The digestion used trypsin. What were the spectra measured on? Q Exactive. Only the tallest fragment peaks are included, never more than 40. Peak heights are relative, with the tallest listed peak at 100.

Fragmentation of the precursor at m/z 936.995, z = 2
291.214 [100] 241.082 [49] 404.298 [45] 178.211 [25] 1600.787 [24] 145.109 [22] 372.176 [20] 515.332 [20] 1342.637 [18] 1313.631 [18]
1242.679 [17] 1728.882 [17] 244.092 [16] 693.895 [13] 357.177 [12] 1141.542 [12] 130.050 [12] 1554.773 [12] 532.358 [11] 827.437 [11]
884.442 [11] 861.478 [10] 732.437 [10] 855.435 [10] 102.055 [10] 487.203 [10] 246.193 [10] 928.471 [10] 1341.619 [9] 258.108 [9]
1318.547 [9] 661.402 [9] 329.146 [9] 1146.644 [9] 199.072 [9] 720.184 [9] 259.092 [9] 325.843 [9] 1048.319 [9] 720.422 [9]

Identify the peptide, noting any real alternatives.
[Acetyl]-SELDQLRQEAEQLK[iTRAQ4plex]
Posterior probability: 99%

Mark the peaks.
291.214  y1
404.298  y2
532.358  y3
661.402  y4
732.437  y5
861.478  y6
693.895  y10^2
130.050  b1
259.092  b2
372.176  b3
487.203  b4
884.442  b7
1141.542  b9
1341.619  b11
515.332  y3-NH3
241.082  b2-H2O
102.055  a1
1313.631  a11
928.471  precursor-NH3^2
244.092  internal DQ
258.108  internal QE
329.146  internal QEA
357.177  internal LDQ
145.109  intact tag

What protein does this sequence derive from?
Guanine nucleotide-binding protein G(I)/G(S)/G(T) subunit beta-1 (Gnb1, P62874), residues 2 to 15.